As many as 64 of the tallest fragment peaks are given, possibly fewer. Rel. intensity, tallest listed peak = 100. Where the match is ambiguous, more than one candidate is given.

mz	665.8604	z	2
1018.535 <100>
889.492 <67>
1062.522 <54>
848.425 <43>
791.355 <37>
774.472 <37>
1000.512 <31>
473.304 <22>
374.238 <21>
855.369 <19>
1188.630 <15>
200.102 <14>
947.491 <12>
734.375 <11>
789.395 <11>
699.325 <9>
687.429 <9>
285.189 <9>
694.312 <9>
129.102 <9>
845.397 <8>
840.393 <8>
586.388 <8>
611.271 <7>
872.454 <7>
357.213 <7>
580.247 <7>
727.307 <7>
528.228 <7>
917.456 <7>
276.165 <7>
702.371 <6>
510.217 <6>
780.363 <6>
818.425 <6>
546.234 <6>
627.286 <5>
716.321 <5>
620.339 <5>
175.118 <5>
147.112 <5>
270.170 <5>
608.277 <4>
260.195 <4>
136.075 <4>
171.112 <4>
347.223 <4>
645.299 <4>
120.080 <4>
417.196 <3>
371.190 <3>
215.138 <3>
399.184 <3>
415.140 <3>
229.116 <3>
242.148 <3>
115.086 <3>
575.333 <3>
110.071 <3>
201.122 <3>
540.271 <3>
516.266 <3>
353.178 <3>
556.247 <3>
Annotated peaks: 147.112 y1 | 260.195 y2 | 374.238 y3 | 473.304 y4 | 586.388 y5 | 687.429 y6 | 774.472 y7 | 889.492 y8 | 1018.535 y9 | 1188.630 y11 | 200.102 b3 | 129.102 y1-H2O | 357.213 y3-NH3 | 115.086 a2 | 171.112 internal GL | 215.138 internal TL | 242.148 internal AGL | 371.190 internal AGLE | 417.196 internal DSTL
ID: AAGLEDSTLVNLK
Probability: 0.99
Modifications: none; Monoisotopic mass: 1329.7140 Da; Precursor error: -5.8 ppm; Share of listed intensity explained: 45%; Backbone bonds with an ion: 11 of 12; Protein: Golgi apparatus protein 1 (PPAR00522_LOCUS16388, A0A7S0YM23); Order not fixed by the main ion series: none

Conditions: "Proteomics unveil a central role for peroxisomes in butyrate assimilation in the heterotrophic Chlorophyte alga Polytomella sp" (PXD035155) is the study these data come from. Species: Polytomella sp. SAG 198.80. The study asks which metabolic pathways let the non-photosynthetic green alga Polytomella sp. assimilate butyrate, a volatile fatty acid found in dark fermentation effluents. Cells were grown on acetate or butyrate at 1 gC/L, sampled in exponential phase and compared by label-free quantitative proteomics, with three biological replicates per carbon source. Experimental condition: strain: SAG 198.80; material: cells; medium: HAP medium with acetate (1 gC/L); time: exponential growth phase. The proteins underwent trypsin digestion. Analysis was carried out on Q Exactive HF.